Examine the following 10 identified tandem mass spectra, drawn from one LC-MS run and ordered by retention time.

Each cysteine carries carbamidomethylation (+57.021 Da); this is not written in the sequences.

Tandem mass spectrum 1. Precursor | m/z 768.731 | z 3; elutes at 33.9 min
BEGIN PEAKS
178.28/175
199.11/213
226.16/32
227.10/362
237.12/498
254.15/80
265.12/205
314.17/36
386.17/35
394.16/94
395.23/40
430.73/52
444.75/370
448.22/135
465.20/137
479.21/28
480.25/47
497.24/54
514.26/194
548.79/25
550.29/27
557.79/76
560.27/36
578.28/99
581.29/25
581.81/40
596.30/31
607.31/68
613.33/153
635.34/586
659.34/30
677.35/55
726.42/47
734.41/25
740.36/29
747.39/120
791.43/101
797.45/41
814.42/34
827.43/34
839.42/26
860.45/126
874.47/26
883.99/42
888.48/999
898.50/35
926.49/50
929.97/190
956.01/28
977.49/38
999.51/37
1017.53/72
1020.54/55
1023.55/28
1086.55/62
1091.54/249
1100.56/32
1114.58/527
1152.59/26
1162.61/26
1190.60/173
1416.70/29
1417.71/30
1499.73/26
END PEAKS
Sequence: TYEAIVKGENIPEPGVPESFK
Confidence: 90%
Other contenders: nothing close
Modified residues: none | Share of listed intensity explained: 25% | Cleavages seen: 9 of 20 | Order not shown by the fragments: T1-Y2, G8-I11, P12-E13, P14-V16, P17-K21
Peak assignments: 607.31 y5, 860.45 y8 +PGV, 430.73 y8²⁺, 1086.55 y10 +PE, 1499.73 y14, 814.42 y15²⁺ +K, 956.01 y18²⁺ +AIV, 1020.54 y19²⁺ +E, 265.12 b2 +TY, 394.16 b3 +E, 465.20 b4 +A, 578.28 b5 +I, 677.35 b6 +V, 560.27 b5-H2O, 659.34 b6-H2O, 237.12 a2, 550.29 a5, 1152.59 p²⁺, 254.15 internal PGV, 314.17 internal EAI, 480.25 internal PEPGV

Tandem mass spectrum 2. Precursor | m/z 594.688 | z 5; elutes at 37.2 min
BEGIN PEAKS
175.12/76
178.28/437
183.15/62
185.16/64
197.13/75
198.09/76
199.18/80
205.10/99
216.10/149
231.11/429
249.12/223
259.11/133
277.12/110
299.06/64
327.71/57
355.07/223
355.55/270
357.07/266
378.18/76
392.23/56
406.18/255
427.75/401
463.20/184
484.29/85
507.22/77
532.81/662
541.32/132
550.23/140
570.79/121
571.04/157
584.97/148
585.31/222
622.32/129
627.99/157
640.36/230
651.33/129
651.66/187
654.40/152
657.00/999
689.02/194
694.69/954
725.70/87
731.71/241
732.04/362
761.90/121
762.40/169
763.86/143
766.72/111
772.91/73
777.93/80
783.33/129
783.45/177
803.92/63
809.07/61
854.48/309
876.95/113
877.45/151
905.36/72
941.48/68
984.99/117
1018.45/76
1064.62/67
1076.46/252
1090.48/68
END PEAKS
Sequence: EFFESSQLSQFM[+15.9949]DQANPLAELTHKR
Confidence: 90%
Other contenders: nothing close
Modified residues: oxidation on M12 | Share of listed intensity explained: 27% | Cleavages seen: 8 of 24 | Order not shown by the fragments: E1-F2, F3-N16, T22-K24
Peak assignments: 175.12 y1 +R, 541.32 y4 +THK, 654.40 y5 +L, 327.71 y5²⁺, 783.45 y6 +E, 392.23 y6²⁺, 854.48 y7 +A, 427.75 y7²⁺, 484.29 y8²⁺ +L, 1064.62 y9 +P, 532.81 y9²⁺, 355.55 y9³⁺, 277.12 b2 +EF, 259.11 b2-H2O, 406.18 b3-H2O, 249.12 a2

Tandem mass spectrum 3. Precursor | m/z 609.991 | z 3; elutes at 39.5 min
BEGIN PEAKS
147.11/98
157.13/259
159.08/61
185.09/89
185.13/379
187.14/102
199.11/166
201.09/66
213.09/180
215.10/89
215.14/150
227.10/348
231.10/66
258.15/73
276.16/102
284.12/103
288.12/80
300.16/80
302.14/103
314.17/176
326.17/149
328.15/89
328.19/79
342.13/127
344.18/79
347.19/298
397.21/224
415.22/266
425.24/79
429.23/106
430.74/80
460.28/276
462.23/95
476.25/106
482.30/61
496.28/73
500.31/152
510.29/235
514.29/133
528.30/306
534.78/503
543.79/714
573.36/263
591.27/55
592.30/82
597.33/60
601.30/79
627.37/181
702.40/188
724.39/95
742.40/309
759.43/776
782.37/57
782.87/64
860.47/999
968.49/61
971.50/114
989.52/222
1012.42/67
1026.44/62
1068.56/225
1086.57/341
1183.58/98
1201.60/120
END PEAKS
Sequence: LAETLVDPETGEILAEK
Confidence: 99%
Other contenders: nothing close
Modified residues: none | Share of listed intensity explained: 93% | Cleavages seen: 15 of 16 | Order not shown by the fragments: L1-A2
Peak assignments: 147.11 y1 +K, 276.16 y2 +E, 347.19 y3 +A, 460.28 y4 +L, 573.36 y5 +I, 702.40 y6 +E, 759.43 y7 +G, 860.47 y8 +T, 430.74 y8²⁺, 989.52 y9 +E, 1086.57 y10 +P, 543.79 y10²⁺, 1201.60 y11 +D, 601.30 y11²⁺, 185.13 b2 +LA, 314.17 b3 +E, 415.22 b4 +T, 528.30 b5 +L, 627.37 b6 +V, 742.40 b7 +D, 968.49 b9 +PE, 258.15 y2-H2O, 971.50 y9-H2O, 1068.56 y10-H2O, 534.78 y10-H2O²⁺, 1183.58 y11-H2O, 592.30 y11-H2O²⁺, 397.21 b4-H2O, 510.29 b5-H2O, 724.39 b7-H2O, 157.13 a2, 500.31 a5, 159.08 internal TG, 185.09 internal DP-CO, 187.14 internal TL-CO, 199.11 internal PE-CO, 201.09 internal AE, 213.09 internal DP, 215.10 internal VD, 215.14 internal TL, 227.10 internal PE, 231.10 internal ET, 284.12 internal AET-H2O, 288.12 internal ETG, 300.16 internal GEI, 302.14 internal AET, 326.17 internal ETL-H2O, 328.15 internal PET, 328.19 internal LVD, 342.13 internal DPE, 344.18 internal ETL, 425.24 internal LVDP, 429.23 internal TLVD

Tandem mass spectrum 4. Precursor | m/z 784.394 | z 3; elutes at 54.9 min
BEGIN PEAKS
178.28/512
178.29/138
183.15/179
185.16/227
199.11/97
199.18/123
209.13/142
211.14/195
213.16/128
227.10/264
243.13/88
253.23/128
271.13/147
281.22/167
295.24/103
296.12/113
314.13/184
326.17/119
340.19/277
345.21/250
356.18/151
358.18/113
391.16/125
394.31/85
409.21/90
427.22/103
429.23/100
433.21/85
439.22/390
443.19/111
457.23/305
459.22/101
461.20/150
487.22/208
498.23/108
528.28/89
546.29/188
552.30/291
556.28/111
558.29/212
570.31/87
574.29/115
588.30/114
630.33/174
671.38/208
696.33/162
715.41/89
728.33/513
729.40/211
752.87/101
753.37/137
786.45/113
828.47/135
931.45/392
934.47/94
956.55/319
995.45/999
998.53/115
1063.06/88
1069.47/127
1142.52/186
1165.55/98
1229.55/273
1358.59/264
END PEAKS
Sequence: [+42.0106]-LDVNNFEYMNIGLASPDKIR
Confidence: 90%
Other contenders: nothing close
Modified residues: acetylation on the N-terminus | Share of listed intensity explained: 12% | Cleavages seen: 5 of 19 | Order not shown by the fragments: L1-D2, V3-N4, N5-I11, G12-L13, S15-R20
Peak assignments: 715.41 y6, 786.45 y7 +A, 956.55 y9 +GL, 934.47 y16²⁺, 271.13 b2 +[+42.0106]-LD, 728.33 b6-NH3, 243.13 a2

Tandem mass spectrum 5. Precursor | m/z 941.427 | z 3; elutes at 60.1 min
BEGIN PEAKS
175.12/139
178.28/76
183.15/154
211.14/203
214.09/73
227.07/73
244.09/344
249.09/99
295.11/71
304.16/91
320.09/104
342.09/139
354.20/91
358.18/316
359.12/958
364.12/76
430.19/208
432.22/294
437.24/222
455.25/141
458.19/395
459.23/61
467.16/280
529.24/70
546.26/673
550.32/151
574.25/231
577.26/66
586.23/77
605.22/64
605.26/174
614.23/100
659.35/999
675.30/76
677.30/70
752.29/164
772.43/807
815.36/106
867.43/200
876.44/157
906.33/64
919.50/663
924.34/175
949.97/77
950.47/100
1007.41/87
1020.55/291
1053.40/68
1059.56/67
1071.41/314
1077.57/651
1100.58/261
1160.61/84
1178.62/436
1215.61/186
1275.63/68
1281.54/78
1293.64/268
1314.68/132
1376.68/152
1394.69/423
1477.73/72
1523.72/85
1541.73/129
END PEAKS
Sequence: DQDVFM[+15.9949]GDFPIM[+15.9949]TDTGTFIINGAER
Confidence: 99%
Other contenders: nothing close
Modified residues: oxidation on M6 and oxidation on M12 | Share of listed intensity explained: 87% | Cleavages seen: 20 of 24 | Order not shown by the fragments: D1-Q2, G7-D8, P10-I11, G22-A23
Peak assignments: 175.12 y1 +R, 304.16 y2 +E, 432.22 y4 +GA, 546.26 y5 +N, 659.35 y6 +I, 772.43 y7 +I, 919.50 y8 +F, 1020.55 y9 +T, 1077.57 y10 +G, 1178.62 y11 +T, 1293.64 y12 +D, 1394.69 y13 +T, 1541.73 y14 +M[+15.9949], 876.44 y16²⁺ +PI, 949.97 y17²⁺ +F, 244.09 b2 +DQ, 359.12 b3 +D, 458.19 b4 +V, 605.26 b5 +F, 752.29 b6 +M[+15.9949], 924.34 b8 +GD, 1071.41 b9 +F, 1281.54 b11 +PI, 529.24 y5-NH3, 1059.56 y10-H2O, 1160.61 y11-H2O, 1275.63 y12-H2O, 1376.68 y13-H2O, 1477.73 y14-CH4SO, 1523.72 y14-H2O, 867.43 y16-H2O²⁺, 227.07 b2-NH3, 342.09 b3-NH3, 906.33 b8-H2O, 1007.41 b9-CH4SO, 1053.40 b9-H2O, 430.19 a4, 577.26 a5, 183.15 internal PI-CO, 211.14 internal PI, 249.09 internal M[+15.9949]T, 295.11 internal FM[+15.9949], 320.09 internal M[+15.9949]GD, 358.18 internal PIM[+15.9949], 364.12 internal M[+15.9949]TD, 459.23 internal PIM[+15.9949]T, 467.16 internal FM[+15.9949]GD, 574.25 internal PIM[+15.9949]TD, 675.30 internal PIM[+15.9949]TDT, 950.47 y17²⁺+i

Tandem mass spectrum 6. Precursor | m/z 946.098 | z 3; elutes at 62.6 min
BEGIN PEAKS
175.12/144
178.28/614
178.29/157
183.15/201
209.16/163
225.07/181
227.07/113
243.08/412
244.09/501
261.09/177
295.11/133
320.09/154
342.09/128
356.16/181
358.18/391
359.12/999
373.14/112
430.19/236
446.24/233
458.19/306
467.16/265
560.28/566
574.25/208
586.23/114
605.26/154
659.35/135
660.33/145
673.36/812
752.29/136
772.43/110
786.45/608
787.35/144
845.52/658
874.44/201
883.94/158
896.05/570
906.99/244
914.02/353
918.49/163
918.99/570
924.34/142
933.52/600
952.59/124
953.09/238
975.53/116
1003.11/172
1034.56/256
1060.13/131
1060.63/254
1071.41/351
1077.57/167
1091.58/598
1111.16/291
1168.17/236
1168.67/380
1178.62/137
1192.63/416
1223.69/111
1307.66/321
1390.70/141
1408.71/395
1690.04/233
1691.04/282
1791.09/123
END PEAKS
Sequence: DQEVFM[+15.9949]GDFPIM[+15.9949]TDTGTFIINGAER
Confidence: 90%
Other contenders: nothing close
Modified residues: oxidation on M6 and oxidation on M12 | Share of listed intensity explained: 8% | Cleavages seen: 7 of 24 | Order not shown by the fragments: D1-Q2, V4-D14, G16-F18, I20-E24
Peak assignments: 175.12 y1 +R, 659.35 y6, 772.43 y7 +I, 1077.57 y10 +GTF, 1178.62 y11 +T, 244.09 b2 +DQ, 373.14 b3 +E, 227.07 b2-NH3

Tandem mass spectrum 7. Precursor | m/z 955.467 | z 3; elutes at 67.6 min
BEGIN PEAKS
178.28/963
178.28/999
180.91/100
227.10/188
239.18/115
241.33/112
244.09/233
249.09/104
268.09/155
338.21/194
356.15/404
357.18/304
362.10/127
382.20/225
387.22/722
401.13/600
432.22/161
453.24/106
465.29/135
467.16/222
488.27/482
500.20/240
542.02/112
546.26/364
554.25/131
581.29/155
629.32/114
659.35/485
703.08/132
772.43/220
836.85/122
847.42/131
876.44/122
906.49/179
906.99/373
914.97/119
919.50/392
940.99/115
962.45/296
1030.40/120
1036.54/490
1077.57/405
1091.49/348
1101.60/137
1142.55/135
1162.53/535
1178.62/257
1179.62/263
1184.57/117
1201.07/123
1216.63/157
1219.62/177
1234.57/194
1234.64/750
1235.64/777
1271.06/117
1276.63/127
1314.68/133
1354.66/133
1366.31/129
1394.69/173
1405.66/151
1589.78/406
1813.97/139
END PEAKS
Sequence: [-17.0265]-QLLQDLGREPTPEEIAEEMDLTPEK
Confidence: 90%
Other contenders: nothing close
Modified residues: cyclisation to pyroglutamate on the N-terminus | Share of listed intensity explained: 31% | Cleavages seen: 8 of 24 | Order not shown by the fragments: Q1-L3, Q4-D5, L6-E9, P10-T11, P12-E14, E18-K25
Peak assignments: 962.45 y8, 1091.49 y9 +E, 1162.53 y10 +A, 1142.55 y20²⁺, 338.21 b3 +[-17.0265]-QLL, 581.29 b5 +QD, 1036.54 b9, 1234.64 b11 +PT, 1589.78 b14 +PEE, 1216.63 b11-H2O, 1314.68 b12-NH3, 356.15 internal PEE, 357.18 internal LQD, 554.25 internal PTPEE, 1235.64 b11+i

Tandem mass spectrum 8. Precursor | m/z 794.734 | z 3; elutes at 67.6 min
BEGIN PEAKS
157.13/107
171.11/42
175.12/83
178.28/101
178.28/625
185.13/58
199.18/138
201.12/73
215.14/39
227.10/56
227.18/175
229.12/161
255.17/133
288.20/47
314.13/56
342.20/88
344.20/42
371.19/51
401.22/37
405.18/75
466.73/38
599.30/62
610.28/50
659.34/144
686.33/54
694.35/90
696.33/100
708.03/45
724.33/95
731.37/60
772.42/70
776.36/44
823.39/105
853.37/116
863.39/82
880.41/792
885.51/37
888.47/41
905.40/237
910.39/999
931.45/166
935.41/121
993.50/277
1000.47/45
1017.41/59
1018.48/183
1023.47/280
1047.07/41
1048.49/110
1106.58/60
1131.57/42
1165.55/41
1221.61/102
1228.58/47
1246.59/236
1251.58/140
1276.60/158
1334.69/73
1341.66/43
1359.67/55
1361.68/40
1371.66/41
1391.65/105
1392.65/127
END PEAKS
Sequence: ALGFSSDQEILDLIGENEYLR
Confidence: 99%
Other contenders: nothing close
Modified residues: none | Share of listed intensity explained: 32% | Cleavages seen: 11 of 20 | Order not shown by the fragments: A1-L2, G3-E9, N17-Y19
Peak assignments: 175.12 y1 +R, 288.20 y2 +L, 694.35 y5 +NEY, 823.39 y6 +E, 880.41 y7 +G, 993.50 y8 +I, 1106.58 y9 +L, 1221.61 y10 +D, 1334.69 y11 +L, 185.13 b2 +AL, 935.41 b9, 1048.49 b10 +I, 1276.60 b12 +LD, 863.39 y7-NH3, 659.34 y11-NH3²⁺, 157.13 a2, 342.20 internal ILD, 371.19 internal QEI

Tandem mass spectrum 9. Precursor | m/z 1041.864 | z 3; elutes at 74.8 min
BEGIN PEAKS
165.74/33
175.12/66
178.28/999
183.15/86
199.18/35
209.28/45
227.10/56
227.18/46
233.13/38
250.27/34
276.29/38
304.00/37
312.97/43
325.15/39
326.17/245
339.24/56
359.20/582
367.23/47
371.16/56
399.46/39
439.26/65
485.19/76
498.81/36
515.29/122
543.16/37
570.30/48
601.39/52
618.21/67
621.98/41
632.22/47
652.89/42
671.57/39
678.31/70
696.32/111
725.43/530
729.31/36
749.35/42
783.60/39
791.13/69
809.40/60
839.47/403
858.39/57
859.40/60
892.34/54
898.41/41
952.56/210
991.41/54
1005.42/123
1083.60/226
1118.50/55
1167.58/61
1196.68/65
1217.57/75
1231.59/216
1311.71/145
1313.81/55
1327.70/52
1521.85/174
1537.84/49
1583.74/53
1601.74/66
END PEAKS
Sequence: IVPEEDMSYLPDGRPIDIMLNPLGVPSR
Confidence: 90%
Other contenders: nothing close
Modified residues: none | Share of listed intensity explained: 45% | Cleavages seen: 11 of 27 | Order not shown by the fragments: I1-E4, E5-R14, P15-I16, P22-L23, G24-V25, P26-S27
Peak assignments: 175.12 y1 +R, 359.20 y3 +PS, 515.29 y5 +GV, 725.43 y7 +PL, 839.47 y8 +N, 952.56 y9 +L, 1083.60 y10 +M, 1196.68 y11 +I, 1311.71 y12 +D, 1521.85 y14 +PI, 439.26 b4, 326.17 internal VPE, 367.23 internal PLGV, 570.30 internal PIDIM

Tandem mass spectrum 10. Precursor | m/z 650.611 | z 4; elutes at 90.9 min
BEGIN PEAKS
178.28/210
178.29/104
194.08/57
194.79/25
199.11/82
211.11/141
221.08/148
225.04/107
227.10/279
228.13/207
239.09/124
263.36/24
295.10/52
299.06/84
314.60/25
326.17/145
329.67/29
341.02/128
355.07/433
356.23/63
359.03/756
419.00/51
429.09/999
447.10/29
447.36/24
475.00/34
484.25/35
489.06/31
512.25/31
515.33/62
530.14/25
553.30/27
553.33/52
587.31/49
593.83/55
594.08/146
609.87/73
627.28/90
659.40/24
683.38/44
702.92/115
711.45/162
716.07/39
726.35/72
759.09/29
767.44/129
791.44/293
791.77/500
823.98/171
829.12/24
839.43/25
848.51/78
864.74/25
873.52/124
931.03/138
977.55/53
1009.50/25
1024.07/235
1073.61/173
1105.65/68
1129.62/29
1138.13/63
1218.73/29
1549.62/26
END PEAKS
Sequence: VQPEVWDVLESVIKEHPVLLNR
Confidence: 99%
Other contenders: nothing close
Modified residues: none | Share of listed intensity explained: 47% | Cleavages seen: 16 of 21 | Order not shown by the fragments: V1-Q2, P17-V18, L19-R22
Peak assignments: 515.33 y4, 711.45 y6 +PV, 356.23 y6²⁺, 848.51 y7 +H, 977.55 y8 +E, 1105.65 y9 +K, 553.33 y9²⁺, 1218.73 y10 +I, 609.87 y10²⁺, 659.40 y11²⁺ +V, 702.92 y12²⁺ +S, 767.44 y13²⁺ +E, 823.98 y14²⁺ +L, 873.52 y15²⁺ +V, 931.03 y16²⁺ +D, 1024.07 y17²⁺ +W, 1073.61 y18²⁺ +V, 716.07 y18³⁺, 1138.13 y19²⁺ +E, 759.09 y19³⁺, 791.44 y20³⁺ +P, 593.83 y20⁴⁺, 228.13 b2 +VQ, 553.30 b5 +PEV, 1129.62 y19-NH3²⁺, 211.11 b2-NH3, 326.17 internal PEV, 512.25 internal PEVW, 627.28 internal PEVWD, 726.35 internal PEVWDV, 594.08 y20⁴⁺+i, 791.77 y20³⁺+i

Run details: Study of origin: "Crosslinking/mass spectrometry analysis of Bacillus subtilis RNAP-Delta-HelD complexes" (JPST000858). Crosslinking mass spectrometry was used to probe how binding of the delta subunit and HelD reshapes Bacillus subtilis RNA polymerase. RNAP purified from a helD/rpoE deletion strain was assembled alone, with delta, with HelD, or with both. Each complex was crosslinked with sulfo-SDA and analysed unfractionated and as size-exclusion fractions enriched for crosslinked peptides. Sulfo-SDA photo-crosslinking, SDS-PAGE band excision, in-gel digestion, StageTip desalting; 10% injected directly, 90% SEC-fractionated (Superdex Peptide); C18 nanoLC, Orbitrap Fusion Lumos DDA, HCD, charge 3-7+. Sample details: organism: Bacillus subtilis; material: purified RNA polymerase complex; genotype: RNAP from helD and rpoE (delta) deletion strain; treatment: none (RNAP alone); extract: SEC-enriched crosslinked peptides; fraction: SEC fraction 6. Digest: trypsin. Instrument | Orbitrap Fusion Lumos.